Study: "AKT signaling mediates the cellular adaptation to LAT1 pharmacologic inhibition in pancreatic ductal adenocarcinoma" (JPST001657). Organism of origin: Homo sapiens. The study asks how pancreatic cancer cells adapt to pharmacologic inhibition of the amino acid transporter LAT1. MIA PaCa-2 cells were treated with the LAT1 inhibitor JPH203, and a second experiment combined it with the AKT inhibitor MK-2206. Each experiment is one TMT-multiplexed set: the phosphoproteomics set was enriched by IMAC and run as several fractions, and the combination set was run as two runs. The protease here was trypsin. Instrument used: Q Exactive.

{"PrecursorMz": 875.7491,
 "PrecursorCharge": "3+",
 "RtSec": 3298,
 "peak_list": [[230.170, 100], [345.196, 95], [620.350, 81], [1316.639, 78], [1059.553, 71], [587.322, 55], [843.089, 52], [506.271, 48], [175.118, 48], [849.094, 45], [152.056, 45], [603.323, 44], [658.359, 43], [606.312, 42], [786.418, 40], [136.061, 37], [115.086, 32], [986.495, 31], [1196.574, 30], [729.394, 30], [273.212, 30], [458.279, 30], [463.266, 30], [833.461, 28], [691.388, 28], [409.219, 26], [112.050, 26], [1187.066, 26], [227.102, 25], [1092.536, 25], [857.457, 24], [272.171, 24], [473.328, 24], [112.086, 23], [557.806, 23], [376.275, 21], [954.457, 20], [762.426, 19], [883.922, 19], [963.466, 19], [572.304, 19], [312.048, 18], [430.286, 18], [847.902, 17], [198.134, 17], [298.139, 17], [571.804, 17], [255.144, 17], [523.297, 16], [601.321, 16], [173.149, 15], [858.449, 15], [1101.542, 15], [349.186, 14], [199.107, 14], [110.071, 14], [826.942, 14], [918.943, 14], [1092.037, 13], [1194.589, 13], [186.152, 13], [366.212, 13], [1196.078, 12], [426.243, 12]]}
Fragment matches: intact tag at 230.170 | b1 at 345.196 | y6 at 620.350 | y13 at 1316.639 | y11 at 1059.553 | b3 at 587.322 | precursor-H3PO4^3 at 843.089 | y5-NH3 at 506.271 | y1 at 175.118 | y6-NH3 at 603.323 | b4 at 658.359 | b10-H3PO4^2 at 606.312 | b6 at 786.418 | b8 at 986.495 | b5 at 729.394 | b2 at 458.279 | y9 at 833.461 | y7 at 691.388 | y4-NH3 at 409.219 | internal PE at 227.102 | y22-H3PO4^2 isotope at 1092.536 | b7 at 857.457 | y2 at 272.171 | imm. R-NH3 at 112.086 | b17-H3PO4^2 at 954.457 | y8 at 762.426 | b9^2 isotope at 572.304 | a2 at 430.286 | b14-H3PO4^2 at 847.902 | internal PEA at 298.139 | b9^2 at 571.804 | y2-NH3 at 255.144 | y5 at 523.297 | internal PPPG at 349.186 | internal PE-CO at 199.107 | b16-H3PO4^2 at 918.943 | y22-H3PO4^2 at 1092.037 | y4 at 426.243
Candidates, best first: {"(+229.16)-DLEAAGAERS(+79.97)PC(+57.02)PEAAAPPPGPR": "99%"}
Modifications: a TMT 6/10/11-plex tag on the N-terminus, phosphorylation on S10 and carbamidomethylation on C12
Elemental formula: C105[13C]4H175N31[15N]O39PS
Theoretical neutral mass: 2624.2257 Da
Bond coverage: 19 of 22
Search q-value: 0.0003
Source protein: G protein-regulated inducer of neurite outgrowth 1 (GPRIN1, Q7Z2K8)
Neutral mass: 2624.225 Da